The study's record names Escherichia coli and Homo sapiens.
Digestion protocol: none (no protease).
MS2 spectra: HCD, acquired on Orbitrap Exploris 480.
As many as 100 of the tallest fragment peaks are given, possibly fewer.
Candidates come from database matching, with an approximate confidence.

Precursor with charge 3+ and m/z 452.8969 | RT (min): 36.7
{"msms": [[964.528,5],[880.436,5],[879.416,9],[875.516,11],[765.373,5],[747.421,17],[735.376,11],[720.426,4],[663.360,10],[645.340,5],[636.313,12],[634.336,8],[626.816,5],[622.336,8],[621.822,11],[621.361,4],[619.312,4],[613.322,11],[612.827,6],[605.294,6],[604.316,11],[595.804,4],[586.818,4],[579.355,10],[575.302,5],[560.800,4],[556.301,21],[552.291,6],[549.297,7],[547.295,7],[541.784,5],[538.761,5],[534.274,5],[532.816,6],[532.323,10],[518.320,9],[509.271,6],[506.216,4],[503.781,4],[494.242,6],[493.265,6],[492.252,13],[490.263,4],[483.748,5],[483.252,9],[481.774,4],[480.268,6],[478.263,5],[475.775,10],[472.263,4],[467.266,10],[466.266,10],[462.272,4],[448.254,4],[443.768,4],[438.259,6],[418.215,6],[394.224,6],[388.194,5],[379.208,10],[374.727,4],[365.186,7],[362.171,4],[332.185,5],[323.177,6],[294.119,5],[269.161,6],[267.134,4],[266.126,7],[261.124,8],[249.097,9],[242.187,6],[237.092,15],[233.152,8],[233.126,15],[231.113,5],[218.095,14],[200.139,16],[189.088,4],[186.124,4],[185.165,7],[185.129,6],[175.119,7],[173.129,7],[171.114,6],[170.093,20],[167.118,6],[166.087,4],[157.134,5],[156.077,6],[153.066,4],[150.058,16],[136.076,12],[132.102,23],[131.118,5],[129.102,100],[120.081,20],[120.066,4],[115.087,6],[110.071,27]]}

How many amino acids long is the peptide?
11 residues in total.

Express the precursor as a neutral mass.
1355.669 Da. Working: subtract the proton mass 1.00728 from the m/z, then multiply by 3.

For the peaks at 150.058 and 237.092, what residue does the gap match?
The match is serine (S): gap 87.034, residue mass 87.032.

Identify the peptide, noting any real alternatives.
NMKSRFDIKSM (prob. 99%)

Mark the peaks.
120.081 -> imm. F, 150.058 -> y1, 218.095 -> a2, 231.113 -> b4^2, 237.092 -> y2, 362.171 -> y6-17^2, 365.186 -> y3, 483.252 -> y8-18^2, 492.252 -> y8^2, 547.295 -> y9-18^2, 552.291 -> b9-17^2, 556.301 -> y9^2, 560.800 -> b9^2, 595.804 -> b10-17^2, 604.316 -> b10^2, 621.822 -> y10^2, 879.416 -> b7
Probably co-isolated: LQHQEVKPYTL (3+, m/z 452.58): 132.102 -> y1, 233.152 -> y2, 379.208 -> b3, 493.265 -> y4, 621.361 -> y5, 636.313 -> b5, 720.426 -> y6, 735.376 -> b6